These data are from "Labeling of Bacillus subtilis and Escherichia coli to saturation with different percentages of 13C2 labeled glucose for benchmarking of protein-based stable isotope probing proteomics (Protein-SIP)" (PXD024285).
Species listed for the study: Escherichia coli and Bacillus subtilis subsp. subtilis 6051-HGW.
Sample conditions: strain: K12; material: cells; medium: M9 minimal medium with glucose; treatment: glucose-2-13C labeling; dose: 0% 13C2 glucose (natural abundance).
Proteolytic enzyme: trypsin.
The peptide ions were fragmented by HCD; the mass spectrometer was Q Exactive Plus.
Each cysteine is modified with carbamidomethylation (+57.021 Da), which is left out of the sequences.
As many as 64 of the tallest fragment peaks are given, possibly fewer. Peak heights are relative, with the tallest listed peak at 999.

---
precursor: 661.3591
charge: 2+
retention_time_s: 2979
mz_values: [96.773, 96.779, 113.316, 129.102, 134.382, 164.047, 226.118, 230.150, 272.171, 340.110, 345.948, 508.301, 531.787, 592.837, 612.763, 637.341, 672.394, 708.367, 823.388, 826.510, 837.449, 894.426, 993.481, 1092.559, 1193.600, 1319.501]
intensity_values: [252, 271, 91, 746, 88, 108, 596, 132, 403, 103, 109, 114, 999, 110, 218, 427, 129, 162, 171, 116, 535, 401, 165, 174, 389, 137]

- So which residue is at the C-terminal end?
  Lysine, i.e. K.

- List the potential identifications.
    KTVVADGVGQGYK (near certain)

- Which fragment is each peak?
  y1-18 = 129.102, b2 = 230.150, y7 = 708.367, y8 = 823.388, y9 = 894.426, y10 = 993.481, y11 = 1092.559, y12 = 1193.600

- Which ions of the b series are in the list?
  b2.

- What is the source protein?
  UPF0325 protein YaeH (yaeH, P62769, Escherichia coli), residues 55 to 67.